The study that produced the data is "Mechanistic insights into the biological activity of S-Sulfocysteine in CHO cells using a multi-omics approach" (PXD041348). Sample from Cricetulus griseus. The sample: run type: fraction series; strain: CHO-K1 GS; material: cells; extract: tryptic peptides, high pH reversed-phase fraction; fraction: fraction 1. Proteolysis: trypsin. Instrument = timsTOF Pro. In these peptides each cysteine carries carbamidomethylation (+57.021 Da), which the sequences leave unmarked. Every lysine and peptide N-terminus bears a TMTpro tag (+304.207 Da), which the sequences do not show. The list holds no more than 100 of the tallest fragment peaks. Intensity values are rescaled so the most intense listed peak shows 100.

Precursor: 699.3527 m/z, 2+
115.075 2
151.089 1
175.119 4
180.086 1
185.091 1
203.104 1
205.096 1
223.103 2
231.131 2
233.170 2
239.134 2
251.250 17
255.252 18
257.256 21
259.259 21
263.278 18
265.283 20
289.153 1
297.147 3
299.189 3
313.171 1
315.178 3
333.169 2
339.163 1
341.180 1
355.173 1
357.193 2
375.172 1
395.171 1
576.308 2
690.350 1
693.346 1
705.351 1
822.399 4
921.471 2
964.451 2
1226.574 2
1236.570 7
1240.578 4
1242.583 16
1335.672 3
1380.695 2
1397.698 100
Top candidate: EMQEVQSSR
Assignment confidence: high
PTMs: only the fixed ones; Error: -2.3 ppm; Precursor neutral mass: 1396.691 Da
Ions assigned: y1 (175.119), y5 (576.308), y6 (705.351), y8 (964.451), b4 (822.399), b5 (921.471), parent-H2O²⁺ (690.350), parent (1397.698)